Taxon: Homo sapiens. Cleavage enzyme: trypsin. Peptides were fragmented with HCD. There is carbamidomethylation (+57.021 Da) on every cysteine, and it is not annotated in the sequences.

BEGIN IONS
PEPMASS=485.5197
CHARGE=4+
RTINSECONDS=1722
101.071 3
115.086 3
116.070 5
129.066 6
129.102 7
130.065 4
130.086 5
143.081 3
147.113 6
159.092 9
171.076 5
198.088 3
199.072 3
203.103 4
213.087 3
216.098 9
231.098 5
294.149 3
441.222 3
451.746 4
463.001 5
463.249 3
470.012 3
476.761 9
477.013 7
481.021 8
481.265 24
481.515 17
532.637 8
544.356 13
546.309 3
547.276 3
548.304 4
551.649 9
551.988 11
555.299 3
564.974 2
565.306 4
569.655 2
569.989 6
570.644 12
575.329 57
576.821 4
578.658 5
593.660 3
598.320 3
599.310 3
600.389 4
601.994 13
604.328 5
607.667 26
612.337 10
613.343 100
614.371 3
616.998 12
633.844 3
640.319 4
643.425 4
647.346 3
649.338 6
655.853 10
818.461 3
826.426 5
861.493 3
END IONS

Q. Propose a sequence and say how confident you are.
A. TNAGPRDRELWVQRLK
Conf.: very high

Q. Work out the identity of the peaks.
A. 147.113: y(1); 544.356: y(4); 643.425: y(5); 614.371: y(9) 2+; 532.637: y(12) 3+; 551.649: y(13) 3+; 575.329: y(14) 3+; 613.343: y(15) 3+; 216.098: b(2); 598.320: b(15) 3+; 129.102: y(1)-H2O; 130.086: y(1)-NH3; 818.461: y(13)-NH3 2+; 198.088: b(2)-H2O; 199.072: b(2)-NH3; 547.276: b(10)-NH3 2+; 640.319: b(11)-NH3 2+; 481.021: p-H2O 4+; 481.265: p-NH3 4+; 129.066: internal-AG; 101.071: immonium Q; 159.092: immonium W; 481.515: p-NH3 4+ isotope; 551.988: y(13) 3+ isotope

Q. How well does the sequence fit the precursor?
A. The theoretical m/z is 485.5210, which gives an error of -2.6 ppm.

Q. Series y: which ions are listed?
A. y1, y4, y5, y9, y12, y13, y14 and y15.